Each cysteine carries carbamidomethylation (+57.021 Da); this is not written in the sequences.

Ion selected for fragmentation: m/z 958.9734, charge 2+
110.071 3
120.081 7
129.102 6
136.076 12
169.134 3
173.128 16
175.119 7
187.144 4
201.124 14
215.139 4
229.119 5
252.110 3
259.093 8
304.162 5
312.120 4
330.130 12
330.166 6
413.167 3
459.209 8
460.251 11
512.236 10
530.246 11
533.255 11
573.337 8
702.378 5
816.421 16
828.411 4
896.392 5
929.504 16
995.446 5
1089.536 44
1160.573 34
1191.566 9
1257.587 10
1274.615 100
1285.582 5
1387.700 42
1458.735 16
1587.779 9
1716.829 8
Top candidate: TVEEAINACLNELGVER (99%)
Elemental formula: C79H133N23O30S | Mass error: +0.7 ppm | Intensity explained: 84% | Backbone bonds with an ion: 14 of 16 | Neutral mass: 1915.932 Da
Annotation:
mz,ion
173.13,a2
175.12,y1
201.12,b2
229.12,int VE
259.09,int EE
304.16,y2
312.12,int EEA-18
330.13,int EEA
330.17,b3
459.21,b4
460.25,y4
512.24,b5-18
530.25,b5
573.34,y5
702.38,y6
816.42,y7
828.41,b8
929.50,y8
1089.54,y9
1160.57,y10
1257.59,y11-17
1274.62,y11
1387.70,y12
1458.74,y13
1587.78,y14
1716.83,y15

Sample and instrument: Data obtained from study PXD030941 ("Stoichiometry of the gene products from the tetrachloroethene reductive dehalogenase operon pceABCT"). The digestion used trypsin. Acquisition was done on Orbitrap Exploris 480.